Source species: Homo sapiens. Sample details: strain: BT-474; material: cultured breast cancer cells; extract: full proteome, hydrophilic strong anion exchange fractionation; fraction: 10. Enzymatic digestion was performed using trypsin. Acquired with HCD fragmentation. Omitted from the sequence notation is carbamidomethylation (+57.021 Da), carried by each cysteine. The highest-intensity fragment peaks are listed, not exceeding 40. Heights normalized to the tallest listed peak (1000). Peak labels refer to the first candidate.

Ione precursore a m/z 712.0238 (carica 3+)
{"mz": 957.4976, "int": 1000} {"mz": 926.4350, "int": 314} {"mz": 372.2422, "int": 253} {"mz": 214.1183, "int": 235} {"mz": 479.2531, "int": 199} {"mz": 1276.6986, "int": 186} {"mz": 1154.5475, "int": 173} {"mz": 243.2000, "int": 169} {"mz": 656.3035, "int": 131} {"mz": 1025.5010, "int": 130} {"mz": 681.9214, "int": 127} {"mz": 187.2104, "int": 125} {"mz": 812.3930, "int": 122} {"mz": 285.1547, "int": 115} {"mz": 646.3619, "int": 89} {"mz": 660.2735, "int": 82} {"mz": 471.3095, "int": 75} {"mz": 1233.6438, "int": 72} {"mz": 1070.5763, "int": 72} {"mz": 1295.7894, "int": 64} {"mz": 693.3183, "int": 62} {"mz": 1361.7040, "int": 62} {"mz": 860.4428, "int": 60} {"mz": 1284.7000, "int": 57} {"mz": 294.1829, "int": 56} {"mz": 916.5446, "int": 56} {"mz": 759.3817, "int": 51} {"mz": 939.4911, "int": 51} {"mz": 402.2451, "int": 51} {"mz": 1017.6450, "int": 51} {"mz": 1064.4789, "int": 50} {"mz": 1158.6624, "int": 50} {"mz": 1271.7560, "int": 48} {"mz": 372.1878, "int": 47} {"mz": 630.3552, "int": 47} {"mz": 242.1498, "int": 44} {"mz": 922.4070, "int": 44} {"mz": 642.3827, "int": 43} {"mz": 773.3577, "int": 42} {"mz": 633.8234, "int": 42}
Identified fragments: y3 (402.2451), y5 (630.3552), y7 (860.4428), y8 (957.4976), y8^2+ (479.2531), y9 (1070.5763), y10 (1233.6438), y11 (1361.7040), b2 (214.1183), b3 (285.1547), b4 (372.1878), b7 (660.2735), b8 (773.3577), b10 (1064.4789), y8-H2O (939.4911), int(IQ) (242.1498)
Suggested sequence: (+43.01)-VAASCGAIQYIPTELDQVR, 0.99
Elemental formula: C91H148N26O31S; Theoretical neutral mass: 2133.0525 Da; Mass error: -1.3 ppm; Share of listed intensity explained: 47%; Bond coverage: 11 of 18; Source protein: Eukaryotic translation initiation factor 3 subunit M (EIF3M, Q7L2H7); Position in protein: 130-148; Species: Homo sapiens; Observed mass: 2133.050 Da